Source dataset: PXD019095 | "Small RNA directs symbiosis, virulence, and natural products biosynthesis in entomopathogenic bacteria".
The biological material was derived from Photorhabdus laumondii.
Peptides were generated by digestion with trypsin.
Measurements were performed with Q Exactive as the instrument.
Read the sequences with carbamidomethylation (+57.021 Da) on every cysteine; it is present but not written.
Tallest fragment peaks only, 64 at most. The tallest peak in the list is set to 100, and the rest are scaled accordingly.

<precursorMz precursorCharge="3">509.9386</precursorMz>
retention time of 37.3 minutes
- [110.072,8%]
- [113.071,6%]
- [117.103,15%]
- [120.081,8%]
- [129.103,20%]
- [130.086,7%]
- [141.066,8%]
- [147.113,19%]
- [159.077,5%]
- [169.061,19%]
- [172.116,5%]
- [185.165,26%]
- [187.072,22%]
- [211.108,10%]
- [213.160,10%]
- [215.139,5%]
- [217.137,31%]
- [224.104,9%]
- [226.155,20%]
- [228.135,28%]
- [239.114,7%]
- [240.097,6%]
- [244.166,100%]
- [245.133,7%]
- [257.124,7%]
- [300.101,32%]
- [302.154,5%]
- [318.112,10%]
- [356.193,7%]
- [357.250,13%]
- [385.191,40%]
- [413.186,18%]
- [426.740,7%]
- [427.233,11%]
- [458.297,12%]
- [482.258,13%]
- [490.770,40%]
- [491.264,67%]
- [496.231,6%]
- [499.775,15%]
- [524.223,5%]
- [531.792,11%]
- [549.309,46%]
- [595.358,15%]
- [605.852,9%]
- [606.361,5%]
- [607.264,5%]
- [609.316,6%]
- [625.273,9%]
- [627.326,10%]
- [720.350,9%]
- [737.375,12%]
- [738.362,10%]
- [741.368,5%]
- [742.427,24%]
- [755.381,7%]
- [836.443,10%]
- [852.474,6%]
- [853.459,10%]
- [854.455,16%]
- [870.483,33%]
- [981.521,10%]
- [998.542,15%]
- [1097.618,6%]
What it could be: {"EGMIVQQFHTLPK": "very high, 99%"}
Modifications: none | Share of listed intensity explained: 77% | Backbone bonds with an ion: 11 of 12 | Source protein: Glutathionylspermidine synthase pre-ATP-grasp-like domain-containing protein (GPY51_09720, A0A6L9JIZ0) | Organism: Photorhabdus laumondii | Neutral mass: 1526.794 Da | Residues whose order the peaks leave open: E1-G2
Explained peaks: 147.113 y1+, 244.166 y2+, 357.250 y3+, 458.297 y4+, 595.358 y5+, 742.427 y6+, 870.483 y7+, 998.542 y8+, 499.775 y8++, 1097.618 y9+, 549.309 y9++, 605.852 y10++, 187.072 b2+, 318.112 b3+, 129.103 y1-H2O+, 130.086 y1-NH3+, 226.155 y2-H2O+, 852.474 y7-H2O+, 853.459 y7-NH3+, 426.740 y7-H2O++, 427.233 y7-NH3++, 981.521 y8-NH3+, 490.770 y8-H2O++, 491.264 y8-NH3++, 169.061 b2-H2O+, 300.101 b3-H2O+, 413.186 b4-H2O+, 159.077 a2+, 185.165 internal IV-CO, 213.160 internal IV, 215.139 internal TL, 217.137 internal MI-CO, 228.135 internal VQ, 239.114 internal HT, 245.133 internal MI, 257.124 internal QQ, 302.154 internal GMI, 356.193 internal VQQ, 110.072 imm(H), 120.081 imm(F), 606.361 y10++ isotope